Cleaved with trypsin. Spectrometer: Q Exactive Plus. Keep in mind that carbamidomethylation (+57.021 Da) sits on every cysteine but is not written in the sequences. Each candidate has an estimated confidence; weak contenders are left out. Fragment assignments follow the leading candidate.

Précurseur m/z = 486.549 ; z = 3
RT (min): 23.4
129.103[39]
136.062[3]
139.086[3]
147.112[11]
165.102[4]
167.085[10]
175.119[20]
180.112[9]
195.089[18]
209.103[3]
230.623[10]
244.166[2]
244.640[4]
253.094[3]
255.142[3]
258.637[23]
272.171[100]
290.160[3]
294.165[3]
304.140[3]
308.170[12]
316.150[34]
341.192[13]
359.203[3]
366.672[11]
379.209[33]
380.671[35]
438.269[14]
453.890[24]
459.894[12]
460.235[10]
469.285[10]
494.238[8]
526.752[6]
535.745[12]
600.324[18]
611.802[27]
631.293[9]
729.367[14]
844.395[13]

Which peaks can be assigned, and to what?
175.119 = y_1, 272.171 = y_2, 195.089 = b_2, 308.170 = b_3, 379.209 = b_4, 258.637 = b_5 2+, 631.293 = b_6, 316.150 = b_6 2+, 380.671 = b_7 2+, 255.142 = y_2-NH3, 341.192 = y_3-H3PO4, 469.285 = y_4-H3PO4, 600.324 = y_5-H3PO4, 729.367 = y_6-H3PO4, 844.395 = y_7-H3PO4, 526.752 = y_9-H3PO4 2+, 611.802 = y_11-H3PO4 2+, 290.160 = b_3-H2O, 453.890 = precursor-H3PO4 3+, 209.103 = internal-AH, 253.094 = internal-HD

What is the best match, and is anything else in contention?
HGLAHDEMKS[+79.9663]PR
Match probability: 99%

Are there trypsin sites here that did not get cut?
missed=1; after K9.

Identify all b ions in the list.
b2, b3, b4, b5, b6 and b7.

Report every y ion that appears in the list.
y1 and y2.

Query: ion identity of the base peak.
The ion at m/z 272.171 is y_2, corresponding to the last 2 residues (PR), charge 1+.